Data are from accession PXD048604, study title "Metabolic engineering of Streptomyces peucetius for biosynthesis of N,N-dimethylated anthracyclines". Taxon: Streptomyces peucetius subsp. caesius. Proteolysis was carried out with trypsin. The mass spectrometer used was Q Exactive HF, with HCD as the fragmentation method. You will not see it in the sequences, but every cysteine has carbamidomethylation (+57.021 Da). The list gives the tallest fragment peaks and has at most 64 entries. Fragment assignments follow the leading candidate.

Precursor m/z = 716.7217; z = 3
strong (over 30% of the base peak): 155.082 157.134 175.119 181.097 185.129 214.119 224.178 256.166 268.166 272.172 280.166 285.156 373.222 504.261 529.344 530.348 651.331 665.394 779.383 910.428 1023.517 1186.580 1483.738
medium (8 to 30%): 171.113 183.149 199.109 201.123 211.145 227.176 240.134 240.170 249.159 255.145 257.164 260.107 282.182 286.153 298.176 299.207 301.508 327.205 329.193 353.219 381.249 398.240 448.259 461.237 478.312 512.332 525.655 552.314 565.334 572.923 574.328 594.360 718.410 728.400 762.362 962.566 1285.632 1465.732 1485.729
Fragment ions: y1 +R 175.119, y2 +P 272.172, y3 +T 373.222, y4 +M 504.261, y5 +F 651.331, y6 +Q 779.383, y7 +M 910.428, y8 +L 1023.517, y9 +Y 1186.580, y10 +V 1285.632, y12 +PT 1483.738, b2 +IA 185.129, b3 +A 256.166, b4 +A 327.205, b5 +A 398.240, b7 +PG 552.314, b8 +I 665.394, b11 +PTV 962.566, y2-17 255.145, y6-17 762.362, y12-18 1465.732, a2 157.134, a4 299.207, int PG 155.082, int GI 171.113, int PT-18 181.097, int IP-28 183.149, int PT 199.109, int TV 201.123, int IP 211.145, int AAA 214.119, int AAP 240.134, int MQ 260.107, int PGI 268.166, int PTV-18 280.166, int AAAA 285.156, int PTV 298.176, int PTVY 461.237, int PGIPTV 565.334, int PTVYL 574.328
Leading candidate: IAAAAPGIPTVYLMQFMTPR [95%]
Modified residues: none; Calculated monoisotopic mass: 2147.1271 Da; Precursor mass error: +7.5 ppm; Neutral mass: 2147.143 Da